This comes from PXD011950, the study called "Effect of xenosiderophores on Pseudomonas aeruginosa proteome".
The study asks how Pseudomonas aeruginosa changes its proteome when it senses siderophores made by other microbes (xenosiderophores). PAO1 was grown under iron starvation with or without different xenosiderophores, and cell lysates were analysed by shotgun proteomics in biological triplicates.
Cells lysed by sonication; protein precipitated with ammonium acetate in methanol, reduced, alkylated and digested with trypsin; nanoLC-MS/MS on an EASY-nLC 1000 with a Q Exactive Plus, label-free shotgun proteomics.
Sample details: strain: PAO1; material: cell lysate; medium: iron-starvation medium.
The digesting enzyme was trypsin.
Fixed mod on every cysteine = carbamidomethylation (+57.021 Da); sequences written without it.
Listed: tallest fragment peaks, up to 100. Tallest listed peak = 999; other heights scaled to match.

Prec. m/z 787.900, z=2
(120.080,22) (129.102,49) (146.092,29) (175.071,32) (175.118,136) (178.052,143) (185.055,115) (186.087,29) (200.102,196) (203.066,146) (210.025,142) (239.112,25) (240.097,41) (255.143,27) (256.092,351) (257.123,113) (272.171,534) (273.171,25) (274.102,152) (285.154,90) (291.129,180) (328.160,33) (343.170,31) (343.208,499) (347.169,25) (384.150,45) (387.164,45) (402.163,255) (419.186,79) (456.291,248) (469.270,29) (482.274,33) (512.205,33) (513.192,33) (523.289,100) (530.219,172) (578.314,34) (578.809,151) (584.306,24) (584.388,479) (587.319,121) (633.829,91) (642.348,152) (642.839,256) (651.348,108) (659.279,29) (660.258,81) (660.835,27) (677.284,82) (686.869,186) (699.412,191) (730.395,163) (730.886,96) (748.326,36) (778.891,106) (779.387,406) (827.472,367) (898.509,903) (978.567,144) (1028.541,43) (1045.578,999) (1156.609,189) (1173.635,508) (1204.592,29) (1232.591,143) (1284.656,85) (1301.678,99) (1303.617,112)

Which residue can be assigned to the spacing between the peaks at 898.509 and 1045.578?
Delta = 147.069; match: phenylalanine (F) (residue mass 147.068).

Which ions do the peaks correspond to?
- y1 +R, 175.118
- y2 +P, 272.171
- y3 +A, 343.208
- y4 +L, 456.291
- y5 +K, 584.388
- y6 +D, 699.412
- y7 +Q, 827.472
- y8 +A, 898.509
- y9 +F, 1045.578
- y9++, 523.289
- y10 +Q, 1173.635
- y10++, 587.319
- y11 +Q, 1301.678
- y11++, 651.348
- y12++ +A, 686.869
- b2 +DS, 203.066
- b3 +A, 274.102
- b4 +Q, 402.163
- b5 +Q, 530.219
- b6 +F, 677.284
- b7 +A, 748.326
- b11, 1232.591
- b12 +A, 1303.617
- y2-NH3, 255.143
- y9-NH3, 1028.541
- y10-NH3, 1156.609
- y10-H2O++, 578.314
- y10-NH3++, 578.809
- y11-NH3, 1284.656
- y11-H2O++, 642.348
- y11-NH3++, 642.839
- b2-H2O, 185.055
- b3-H2O, 256.092
- b4-H2O, 384.150
- b5-H2O, 512.205
- b5-NH3, 513.192
- b6-H2O, 659.279
- b6-NH3, 660.258
- a2, 175.071
- a11, 1204.592
- p-H2O++, 778.891
- p-NH3++, 779.387
- internal AQ, 200.102
- internal QQ, 257.123
- internal AQQ, 328.160
- internal QFA, 347.169
- imm(F), 120.080

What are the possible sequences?
DSAQQFAQDKLAPR
Posterior probability: 0.99
Alternatives: n/a